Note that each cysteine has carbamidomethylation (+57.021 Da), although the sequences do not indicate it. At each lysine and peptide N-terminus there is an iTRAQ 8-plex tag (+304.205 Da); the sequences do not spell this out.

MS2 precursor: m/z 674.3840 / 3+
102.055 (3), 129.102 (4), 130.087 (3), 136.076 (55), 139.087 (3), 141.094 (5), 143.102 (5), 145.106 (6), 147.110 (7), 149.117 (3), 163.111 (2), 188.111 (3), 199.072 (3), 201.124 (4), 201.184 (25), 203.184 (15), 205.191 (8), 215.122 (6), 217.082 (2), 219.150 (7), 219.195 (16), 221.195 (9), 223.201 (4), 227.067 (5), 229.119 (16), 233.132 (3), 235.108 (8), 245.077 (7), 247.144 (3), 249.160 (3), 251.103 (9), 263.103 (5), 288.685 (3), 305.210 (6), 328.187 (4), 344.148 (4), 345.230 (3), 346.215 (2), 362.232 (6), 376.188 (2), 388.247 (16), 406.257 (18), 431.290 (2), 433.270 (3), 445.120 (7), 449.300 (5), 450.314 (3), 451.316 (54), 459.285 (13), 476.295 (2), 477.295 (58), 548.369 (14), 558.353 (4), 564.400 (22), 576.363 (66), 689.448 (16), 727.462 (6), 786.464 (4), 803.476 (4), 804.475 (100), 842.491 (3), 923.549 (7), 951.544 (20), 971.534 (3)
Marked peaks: 102.06 = imm(E), 136.08 = imm(Y), 201.12 = internal LD-28, 217.08 = internal ED-28, 219.15 = internal FV-28, 227.07 = internal ED-18, 229.12 = internal LD, 235.11 = internal DF-28, 245.08 = internal ED, 247.14 = internal FV, 263.10 = internal DF, 305.21 = cleaved tag, 328.19 = internal VLD, 344.15 = internal VED, 376.19 = internal LDF, 406.26 = b1, 449.30 = a2, 451.32 = y1, 459.29 = b2-18, 477.30 = b2, 548.37 = a3, 558.35 = b3-18, 564.40 = y2, 576.36 = b3, 689.45 = b4, 727.46 = y3, 786.46 = b5-18, 804.48 = b5, 842.49 = y4, 923.55 = a6, 951.54 = b6, 971.53 = y5
Proposed peptides:
* TAVLDFVEDYLK (prob. 99%)
PTMs: only the fixed ones | Precursor error: -2.0 ppm | Intensity explained: 74% | Cleavages seen: 11 of 11 | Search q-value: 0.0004 | Observed mass: 2020.130 Da | Order not fixed by the main ion series: none

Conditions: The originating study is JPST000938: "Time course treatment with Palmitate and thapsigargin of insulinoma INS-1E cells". Organism(s): Rattus rattus. Experimental condition: material: INS-1E insulinoma cells; strain: INS-1E. Protein cleavage by trypsin. Mass spectrometer LTQ Orbitrap Velos, fragmentation HCD.